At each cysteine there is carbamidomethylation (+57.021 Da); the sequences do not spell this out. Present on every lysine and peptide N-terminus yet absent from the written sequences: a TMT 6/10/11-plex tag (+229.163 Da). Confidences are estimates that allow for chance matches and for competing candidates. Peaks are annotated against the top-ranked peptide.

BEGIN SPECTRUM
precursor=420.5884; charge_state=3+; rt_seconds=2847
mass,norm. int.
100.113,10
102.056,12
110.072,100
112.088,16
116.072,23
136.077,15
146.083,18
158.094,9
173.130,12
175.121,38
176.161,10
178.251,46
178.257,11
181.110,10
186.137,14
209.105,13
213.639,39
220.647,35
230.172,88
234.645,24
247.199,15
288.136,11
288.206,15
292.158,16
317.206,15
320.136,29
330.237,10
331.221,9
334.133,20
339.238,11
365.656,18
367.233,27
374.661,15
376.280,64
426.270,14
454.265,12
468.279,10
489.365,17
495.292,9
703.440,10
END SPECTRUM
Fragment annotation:
* 376.280 = y1
* 489.365 = y2
* 331.221 = b1
* 468.279 = b2
* 234.645 = b2 2+
* 292.158 = b3 2+
* 110.072 = imm H
* 230.172 = tag ion
Assignment: THDSTIK
Probability: 95%
Molecular formula: C49[13C]8H96N12[15N]2O17
Explained intensity: 37%
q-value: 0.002
Protein's organism: Desulfitobacterium hafniense

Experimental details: Organism(s): Desulfitobacterium hafniense DCB-2. Conditions of this sample: strain: DCB-2; material: cells; extract: OFF-Gel peptide fraction; fraction: 09. Cleaved with trypsin. Spectra were acquired by HCD fragmentation; the instrument was Orbitrap Fusion Lumos.